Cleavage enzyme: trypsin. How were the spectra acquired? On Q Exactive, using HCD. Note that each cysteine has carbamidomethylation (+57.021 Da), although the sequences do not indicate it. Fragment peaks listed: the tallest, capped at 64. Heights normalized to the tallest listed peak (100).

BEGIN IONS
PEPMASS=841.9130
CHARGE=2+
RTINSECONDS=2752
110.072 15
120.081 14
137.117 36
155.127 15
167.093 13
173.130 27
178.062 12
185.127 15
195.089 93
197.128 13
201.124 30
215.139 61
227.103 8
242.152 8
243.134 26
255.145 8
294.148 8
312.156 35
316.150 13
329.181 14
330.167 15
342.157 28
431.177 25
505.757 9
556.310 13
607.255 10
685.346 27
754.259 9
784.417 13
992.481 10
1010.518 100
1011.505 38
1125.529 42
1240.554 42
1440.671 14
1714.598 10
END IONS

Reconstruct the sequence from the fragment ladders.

The precursor ion (m/z 841.9130, charge 2+) has a neutral mass of 1681.811 Da.

y series, C-terminal residue first, counted from water plus a proton (19.018):
y1 185.127: +166.109 = R(+10.01)
y2 242.152: +57.025 = G
y3 329.181: +87.029 = S
y5 556.310: +227.129 = a gap that may be A + R, or L/I + N, or Q + V (this step gives no order)
y6 685.346: +129.036 = E
y7 784.417: +99.071 = V
y9 1010.518: +226.101 = a gap that may be E + P (this step gives no order)
y10 1125.529: +115.011 = D
y11 1240.554: +115.025 = D
y13 1440.671: +200.117 = a gap that may be L/I + S, or T + V (this step gives no order)
From the final y ion to the whole peptide (MH+): 242.15 = a gap that may be K + N (this step gives no order)

b ions, from the N-terminus, starting at a proton (1.007):
b2 243.134: +242.127 = a gap that may be E + L/I, or K + N (this step gives no order)
b3 330.167: +87.033 = S

The complement of y 1240.554 lies 113.11 from b 330.167: L/I

Partial sequence: (242.127 Da)SLDD(226.101 Da)VE(227.129 Da)SGR[Label:13C(6)15N(4)]. I and L are not distinguished.

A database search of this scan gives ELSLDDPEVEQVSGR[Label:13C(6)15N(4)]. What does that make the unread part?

The gap of 242.127 is EL, calculated 242.127.
The gap of 226.101 is PE, calculated 226.095.
The gap of 227.129 is QV, calculated 227.127.
Calculated mass 1681.803 Da; observed 1681.811 Da.

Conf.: confident
Matched peaks: y_1 = 185.13; y_2 = 242.15; y_3 = 329.18; y_5 = 556.31; y_6 = 685.35; y_7 = 784.42; y_9 = 1010.52; y_9^2+ = 505.76; y_10 = 1125.53; y_11 = 1240.55; y_13 = 1440.67; b_2 = 243.13; b_3 = 330.17; b_3-18 = 312.16; a_2 = 215.14; int(LS-28) = 173.13; int(LS) = 201.12; int(PE) = 227.10; int(SLD) = 316.15; int(SLDD) = 431.18